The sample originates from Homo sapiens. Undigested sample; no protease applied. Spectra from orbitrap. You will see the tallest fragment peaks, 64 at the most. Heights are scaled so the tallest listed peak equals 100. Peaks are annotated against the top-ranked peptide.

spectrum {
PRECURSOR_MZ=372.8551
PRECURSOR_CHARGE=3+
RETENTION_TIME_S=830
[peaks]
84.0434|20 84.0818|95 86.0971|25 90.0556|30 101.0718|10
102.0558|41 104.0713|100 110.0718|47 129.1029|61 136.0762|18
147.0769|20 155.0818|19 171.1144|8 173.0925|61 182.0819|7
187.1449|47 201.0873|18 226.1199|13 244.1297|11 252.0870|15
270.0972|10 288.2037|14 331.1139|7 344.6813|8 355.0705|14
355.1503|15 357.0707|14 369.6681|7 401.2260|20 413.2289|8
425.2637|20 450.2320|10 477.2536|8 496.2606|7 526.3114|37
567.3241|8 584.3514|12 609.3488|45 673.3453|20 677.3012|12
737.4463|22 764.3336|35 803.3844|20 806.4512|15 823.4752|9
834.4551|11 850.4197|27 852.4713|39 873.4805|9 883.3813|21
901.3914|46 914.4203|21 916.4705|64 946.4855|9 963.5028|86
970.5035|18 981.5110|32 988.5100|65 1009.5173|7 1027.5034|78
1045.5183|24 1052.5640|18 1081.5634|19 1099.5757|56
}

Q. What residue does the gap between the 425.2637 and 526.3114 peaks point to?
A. The spacing comes out at 101.0477. That corresponds to threonine (T), residue mass 101.0477.

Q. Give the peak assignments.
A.
y2 +RI: 288.2037
y3 +H: 425.2637
y4 +T: 526.3114
y5 +M(+15.99): 673.3453
y6(2+) +K: 401.2260
y7 +D: 916.4705
y8 +E: 1045.5183
b2 +AE: 201.0873
y5-64: 609.3488
y6-64: 737.4463
y7-64: 852.4713
y8-64: 981.5110
y8-18: 1027.5034
a2: 173.0925
immonium E-18: 84.0434
immonium K-17: 84.0818
immonium L/I: 86.0971
immonium E: 102.0558
immonium H: 110.0718

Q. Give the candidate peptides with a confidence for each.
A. AEDKM(+15.99)THRI
How sure: 99%

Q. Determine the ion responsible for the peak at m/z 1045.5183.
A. m/z 1045.5183 represents y8, namely the last 8 residues (EDKMTHRI), charge 1+.

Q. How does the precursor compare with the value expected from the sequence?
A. The mass error is +3.7 ppm, as the calculated m/z is 372.8537.

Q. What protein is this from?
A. G patch domain and ankyrin repeat-containing protein 1 (GPANK1, O95872), residues 100 to 108.

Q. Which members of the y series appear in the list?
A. y2, y3, y4, y5, y6, y7 and y8.